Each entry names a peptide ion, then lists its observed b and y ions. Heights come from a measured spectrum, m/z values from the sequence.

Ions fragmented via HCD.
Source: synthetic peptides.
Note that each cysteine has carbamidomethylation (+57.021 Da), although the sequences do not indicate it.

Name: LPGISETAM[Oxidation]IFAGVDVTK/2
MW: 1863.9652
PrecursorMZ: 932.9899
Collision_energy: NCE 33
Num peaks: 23
147.113 39 y(1)
211.144 35 b(2)
248.160 54 y(2)
268.166 100 b(3)
347.229 26 y(3)
381.250 30 b(4)
462.256 40 y(4)
597.324 12 b(6)
618.346 34 y(6)
689.383 28 y(7)
742.869 15 y(14)++
836.451 47 y(8)
876.448 43 y(17)++
916.444 25 b(9)
949.535 21 y(9)
1029.529 18 b(10)
1096.571 15 y(10)
1167.608 38 y(11)
1176.597 15 b(11)
1247.634 13 b(12)
1268.656 18 y(12)
1484.730 41 y(14)
1654.836 11 y(16)

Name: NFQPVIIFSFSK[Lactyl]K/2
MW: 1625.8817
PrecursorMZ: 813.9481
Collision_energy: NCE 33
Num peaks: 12
147.113 49 y(1)
262.119 37 b(2)
347.229 15 y(2)
390.177 37 b(3)
434.261 12 y(3)
586.298 59 b(5)
668.361 54 y(5)
815.430 41 y(6)
928.514 45 y(7)
1041.598 23 y(8)
1046.567 16 b(9)
1237.719 100 y(10)

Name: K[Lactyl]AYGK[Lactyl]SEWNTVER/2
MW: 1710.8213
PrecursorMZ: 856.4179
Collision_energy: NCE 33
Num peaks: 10
175.119 100 y(1)
272.160 89 b(2)
403.230 17 y(3)
435.224 54 b(3)
618.321 19 y(5)
804.400 36 y(6)
933.442 25 y(7)
1020.474 73 y(8)
1277.612 33 y(10)
1440.675 29 y(11)

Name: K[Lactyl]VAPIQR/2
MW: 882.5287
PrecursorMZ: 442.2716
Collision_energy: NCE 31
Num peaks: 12
175.119 23 y(1)
257.161 4 y(4)++
292.679 3 y(5)++
300.192 23 b(2)
303.178 4 y(2)
342.214 1 y(6)++
371.229 8 b(3)
416.262 2 y(3)
513.314 37 y(4)
581.366 1 b(5)
584.352 100 y(5)
683.420 16 y(6)

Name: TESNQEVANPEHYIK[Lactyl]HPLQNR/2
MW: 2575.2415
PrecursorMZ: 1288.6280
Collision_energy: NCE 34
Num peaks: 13
175.119 27 y(1)
560.231 16 b(5)
627.357 100 y(5)
689.274 15 b(6)
764.416 41 y(6)
944.495 20 y(15)++
964.532 31 y(7)
1077.616 40 y(8)
1240.680 24 y(9)
1336.576 16 b(12)
1377.739 25 y(10)
1603.834 80 y(12)
1717.877 34 y(13)

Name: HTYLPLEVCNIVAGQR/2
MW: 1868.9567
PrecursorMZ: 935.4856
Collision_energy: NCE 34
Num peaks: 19
175.119 10 y(1)
239.114 45 b(2)
360.199 3 y(3)
402.177 19 b(3)
431.236 4 y(4)
515.261 15 b(4)
530.305 3 y(5)
643.389 3 y(6)
678.359 3 y(12)++
725.398 2 b(6)
757.432 3 y(7)
917.462 5 y(8)
1016.531 11 y(9)
1145.573 9 y(10)
1258.657 7 y(11)
1355.710 100 y(12)
1468.794 13 y(13)
1631.857 18 y(14)
1732.905 6 y(15)

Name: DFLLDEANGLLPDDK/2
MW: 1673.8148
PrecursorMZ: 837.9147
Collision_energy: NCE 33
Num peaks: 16
147.113 12 y(1)
262.140 27 y(2)
263.103 65 b(2)
376.187 25 b(3)
377.167 6 y(3)
474.219 100 y(4)
489.271 5 b(4)
587.304 29 y(5)
733.340 7 b(6)
757.409 7 y(7)
871.452 9 y(8)
942.489 8 y(9)
975.442 4 b(9)
1071.532 12 y(10)
1186.559 17 y(11)
1299.643 12 y(12)